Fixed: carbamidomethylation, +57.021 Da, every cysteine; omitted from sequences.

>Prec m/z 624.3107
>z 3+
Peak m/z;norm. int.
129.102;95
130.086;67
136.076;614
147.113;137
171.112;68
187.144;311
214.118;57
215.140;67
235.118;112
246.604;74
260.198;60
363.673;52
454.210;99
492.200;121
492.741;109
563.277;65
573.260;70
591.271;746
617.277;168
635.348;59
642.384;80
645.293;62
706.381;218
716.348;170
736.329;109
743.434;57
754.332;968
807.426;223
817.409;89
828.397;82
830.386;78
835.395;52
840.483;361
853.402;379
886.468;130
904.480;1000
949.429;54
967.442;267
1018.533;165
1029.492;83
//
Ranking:
1) HPPCVYVNPTADM(ox)IIK 99%
Molecular formula: C83H131N21O24S2; Theoretical neutral mass: 1869.9117 Da; Intensity explained: 92%; Stretches of unproven order: H1-P2, P3-C4, D12-M13
Annotated peaks:
147.113  y1
260.198  y2
187.144  y3²⁺
635.348  y5
706.381  y6
807.426  y7
904.480  y8
1018.533  y9
235.118  b2
492.200  b4
246.604  b4²⁺
591.271  b5
754.332  b6
853.402  b7
967.442  b8
129.102  y1-H2O
130.086  y1-NH3
642.384  y6-CH4SO
743.434  y7-CH4SO
840.483  y8-CH4SO
886.468  y8-H2O
573.260  b5-H2O
736.329  b6-H2O
835.395  b7-H2O
949.429  b8-H2O
563.277  a5
214.118  internal-VN
454.210  internal-PPCV
617.277  internal-PPCVY
645.293  internal-PTADM(ox)I
716.348  internal-PPCVYV
136.076  imm. Y

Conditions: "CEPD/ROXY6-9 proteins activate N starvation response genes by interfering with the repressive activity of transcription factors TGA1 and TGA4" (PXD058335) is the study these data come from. organism=Arabidopsis thaliana. Sample details: strain: Col-0; material: root; treatment: biotin 150 µM, 1 h; extract: streptavidin pull-down of biotinylated proteins. The peptides come from proteins digested with trypsin. Instrument = Q Exactive HF. The software merged each recognised isotope cluster into one peak at charge 1.